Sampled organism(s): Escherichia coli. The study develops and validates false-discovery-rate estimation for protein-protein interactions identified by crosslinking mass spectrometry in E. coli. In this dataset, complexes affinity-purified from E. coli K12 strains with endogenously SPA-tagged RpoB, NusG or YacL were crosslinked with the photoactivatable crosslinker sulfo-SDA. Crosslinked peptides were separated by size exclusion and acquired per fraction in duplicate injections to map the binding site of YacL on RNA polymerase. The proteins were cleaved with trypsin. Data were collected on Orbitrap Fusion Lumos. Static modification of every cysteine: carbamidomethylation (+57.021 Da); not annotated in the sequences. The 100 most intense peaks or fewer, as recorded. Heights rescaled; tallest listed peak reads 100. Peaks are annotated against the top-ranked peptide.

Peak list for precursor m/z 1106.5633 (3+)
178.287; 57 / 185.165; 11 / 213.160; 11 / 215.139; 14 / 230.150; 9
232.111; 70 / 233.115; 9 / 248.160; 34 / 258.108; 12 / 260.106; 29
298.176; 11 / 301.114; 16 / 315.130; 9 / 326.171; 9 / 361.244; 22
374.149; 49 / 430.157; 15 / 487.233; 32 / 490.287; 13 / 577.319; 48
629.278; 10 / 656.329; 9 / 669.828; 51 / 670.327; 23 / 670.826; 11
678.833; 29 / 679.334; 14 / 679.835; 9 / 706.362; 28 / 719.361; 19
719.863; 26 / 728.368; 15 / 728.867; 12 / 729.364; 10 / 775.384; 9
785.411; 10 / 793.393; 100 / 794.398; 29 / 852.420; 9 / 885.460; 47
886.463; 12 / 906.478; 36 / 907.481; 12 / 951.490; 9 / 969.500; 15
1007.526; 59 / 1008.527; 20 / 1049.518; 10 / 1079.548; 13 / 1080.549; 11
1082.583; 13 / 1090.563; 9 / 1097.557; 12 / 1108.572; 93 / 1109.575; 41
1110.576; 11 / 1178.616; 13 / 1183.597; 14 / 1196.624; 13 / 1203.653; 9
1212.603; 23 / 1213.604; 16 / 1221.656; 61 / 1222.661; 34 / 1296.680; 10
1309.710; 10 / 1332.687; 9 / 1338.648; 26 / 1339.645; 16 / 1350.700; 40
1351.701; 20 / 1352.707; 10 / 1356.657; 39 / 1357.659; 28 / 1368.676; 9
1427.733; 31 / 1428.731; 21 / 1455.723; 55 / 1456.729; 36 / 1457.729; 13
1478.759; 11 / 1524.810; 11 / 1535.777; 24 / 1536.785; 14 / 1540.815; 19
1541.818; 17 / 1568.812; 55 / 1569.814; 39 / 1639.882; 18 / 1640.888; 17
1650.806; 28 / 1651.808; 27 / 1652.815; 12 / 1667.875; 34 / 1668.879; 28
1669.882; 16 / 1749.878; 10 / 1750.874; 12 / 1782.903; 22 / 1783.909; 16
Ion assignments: 248.160 is y2, 361.244 is y3, 490.287 is y4, 577.319 is y5, 706.362 is y6, 793.393 is y7, 906.478 is y8, 1007.526 is y9, 1108.572 is y10, 1221.656 is y11, 1350.700 is y12, 1478.759 is y13, 1535.777 is y14, 1650.806 is y15, 1749.878 is y16, 260.106 is b2, 374.149 is b3, 487.233 is b4, 885.460 is b7, 1212.603 is b10, 1356.657 is b12, 678.833 is b12^2, 1455.723 is b13, 728.368 is b13^2, 1568.812 is b14, 1667.875 is b15, 1782.903 is b16, 230.150 is y2-18, 775.384 is y7-18, 1090.563 is y10-18, 1203.653 is y11-18, 1332.687 is y12-18, 1338.648 is b12-18, 669.828 is b12-18^2, 719.361 is b13-18^2, 232.111 is a2, 1427.733 is a13, 1540.815 is a14, 1639.882 is a15, 185.165 is int VL-28, 213.160 is int VL, 215.139 is int LT, 258.108 is int QE, 301.114 is int DGQ, 315.130 is int GQE, 430.157 is int DGQE, 233.115 is a2+i, 670.327 is b12-18^2+i, 670.826 is b12-18^2+2i, 679.334 is b12^2+i, 679.835 is b12^2+2i, 719.863 is b13-18^2+i, 728.867 is b13^2+i, 729.364 is b13^2+2i, 794.398 is y7+i, 886.463 is b7+i, 907.481 is y8+i, 1008.527 is y9+i, 1109.575 is y10+i, 1110.576 is y10+2i, 1213.604 is b10+i, 1222.661 is y11+i, 1339.645 is b12-18+i, 1351.701 is y12+i, 1352.707 is y12+2i, 1357.659 is b12+i, 1428.731 is a13+i, 1456.729 is b13+i, 1457.729 is b13+2i, 1536.785 is y14+i, 1541.818 is a14+i, 1569.814 is b14+i, 1640.888 is a15+i, 1651.808 is y15+i, 1652.815 is y15+2i, 1668.879 is b15+i, 1669.882 is b15+2i, 1750.874 is y16+i, 1783.909 is b16+i
Potential peptides:
  CVNLLERPTEGSVLVDGQELTTLSESELTK (prob. 0.99)
Modified residues: only the fixed ones
Molecular formula: C140H237N37O53S
Monoisotopic mass: 3316.6708 Da
Share of listed intensity explained: 88%
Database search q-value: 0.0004
Protein match: Methionine import ATP-binding protein MetN (metN, P63356)
Residues: 50-79
Species: Escherichia coli
Precursor neutral mass: 3316.668 Da
Stretches of unproven order: C1-V2, L5-R7, P8-E10, G11-S12, T29-K30